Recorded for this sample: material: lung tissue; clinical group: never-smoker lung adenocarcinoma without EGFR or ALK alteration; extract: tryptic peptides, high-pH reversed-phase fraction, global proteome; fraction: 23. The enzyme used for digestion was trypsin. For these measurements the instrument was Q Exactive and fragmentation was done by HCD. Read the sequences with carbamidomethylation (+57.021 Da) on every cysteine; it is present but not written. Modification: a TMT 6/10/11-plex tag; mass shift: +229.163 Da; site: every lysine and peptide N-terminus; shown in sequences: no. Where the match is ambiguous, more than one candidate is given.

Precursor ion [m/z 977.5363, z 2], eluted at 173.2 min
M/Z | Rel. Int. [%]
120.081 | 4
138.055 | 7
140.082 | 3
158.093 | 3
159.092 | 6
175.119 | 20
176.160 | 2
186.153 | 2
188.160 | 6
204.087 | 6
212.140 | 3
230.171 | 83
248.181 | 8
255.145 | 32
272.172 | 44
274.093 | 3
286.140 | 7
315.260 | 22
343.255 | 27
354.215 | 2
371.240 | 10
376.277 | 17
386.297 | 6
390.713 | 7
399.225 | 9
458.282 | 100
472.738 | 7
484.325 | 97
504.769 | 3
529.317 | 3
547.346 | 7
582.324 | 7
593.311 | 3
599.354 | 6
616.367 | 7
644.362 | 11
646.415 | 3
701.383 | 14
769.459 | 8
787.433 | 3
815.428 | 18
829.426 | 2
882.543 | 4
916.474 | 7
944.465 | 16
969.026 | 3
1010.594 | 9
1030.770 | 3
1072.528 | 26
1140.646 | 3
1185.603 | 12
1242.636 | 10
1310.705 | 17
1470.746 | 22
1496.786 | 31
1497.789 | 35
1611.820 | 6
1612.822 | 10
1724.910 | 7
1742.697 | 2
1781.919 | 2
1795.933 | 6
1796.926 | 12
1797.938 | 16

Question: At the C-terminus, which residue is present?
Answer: R, that is, arginine.

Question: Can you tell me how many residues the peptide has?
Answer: Length: 15 residues.

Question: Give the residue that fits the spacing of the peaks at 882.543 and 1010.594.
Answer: A gap of 128.051 fits glutamine (Q), residue mass 128.059.

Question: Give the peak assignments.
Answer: 175.119 y1 +R | 272.172 y2 +P | 371.240 y3 +V | 484.325 y4 +L | 599.354 y5 +D | 769.459 y7 +GL | 882.543 y8 +L | 1010.594 y9 +Q | 1310.705 y12 +GNE | 1496.786 y13 +W | 1611.820 y14 +D | 343.255 b1 +L | 458.282 b2 +D | 644.362 b3 +W | 701.383 b4 +G | 815.428 b5 +N | 944.465 b6 +E | 1072.528 b7 +Q | 1185.603 b8 +L | 1242.636 b9 +G | 1470.746 b11 +LD | 158.093 y1-NH3 | 255.145 y2-NH3 | 354.215 y3-NH3 | 582.324 y5-NH3 | 315.260 a1 | 616.367 a3 | 787.433 a5 | 916.474 a6 | 969.026 parent-NH3²⁺ | 286.140 int GLD | 399.225 int LGLD | 159.092 imm(W) | 230.171 tag ion | 1497.789 y13 13C | 1612.822 y14 13C

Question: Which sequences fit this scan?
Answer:
  LDWGNEQLGLDLVPR, 0.99

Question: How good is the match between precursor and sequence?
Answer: Calc. m/z 977.5334, error +3.0 ppm.

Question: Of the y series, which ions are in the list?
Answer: y1, y2, y3, y4, y5, y7, y8, y9, y12, y13 and y14.